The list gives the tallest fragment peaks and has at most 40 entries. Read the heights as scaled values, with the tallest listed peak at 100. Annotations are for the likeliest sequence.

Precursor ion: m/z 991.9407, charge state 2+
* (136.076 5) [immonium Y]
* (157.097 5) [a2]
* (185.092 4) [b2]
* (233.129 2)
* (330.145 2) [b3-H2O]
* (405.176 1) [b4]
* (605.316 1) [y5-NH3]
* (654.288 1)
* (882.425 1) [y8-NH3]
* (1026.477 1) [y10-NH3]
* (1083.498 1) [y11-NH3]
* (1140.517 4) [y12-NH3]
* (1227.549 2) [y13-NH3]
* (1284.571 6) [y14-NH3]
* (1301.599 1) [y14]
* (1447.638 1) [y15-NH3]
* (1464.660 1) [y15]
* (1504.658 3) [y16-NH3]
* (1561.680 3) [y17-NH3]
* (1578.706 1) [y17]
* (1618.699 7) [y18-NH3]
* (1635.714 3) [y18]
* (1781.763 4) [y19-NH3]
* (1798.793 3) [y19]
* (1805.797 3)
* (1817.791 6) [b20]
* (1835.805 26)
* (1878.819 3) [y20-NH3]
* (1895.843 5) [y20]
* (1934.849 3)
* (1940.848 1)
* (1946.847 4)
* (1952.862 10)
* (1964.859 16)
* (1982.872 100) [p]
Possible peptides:
* SPYGGGYGSGGGSGGYGSRRF (confidence 90%)
Molecular formula: C85H119N27O29
Error: +0.1 ppm
Explained intensity: 72%
Cleavages seen: 7 of 20
Protein match: Heterogeneous nuclear ribonucleoprotein A3 (HNRNPA3, P51991)
Position in protein: 358-378
Organism: Homo sapiens
Order not fixed by the main ion series: G8-R20

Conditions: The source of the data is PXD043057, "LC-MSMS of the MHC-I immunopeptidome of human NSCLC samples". The specimen is from Homo sapiens. Sample conditions: material: lung tumor tissue; clinical group: non-small cell lung carcinoma; extract: MHC class I immunoprecipitation (W6/32), eluted peptides. The samples were not digested with a protease. The instrument in this experiment was orbitrap.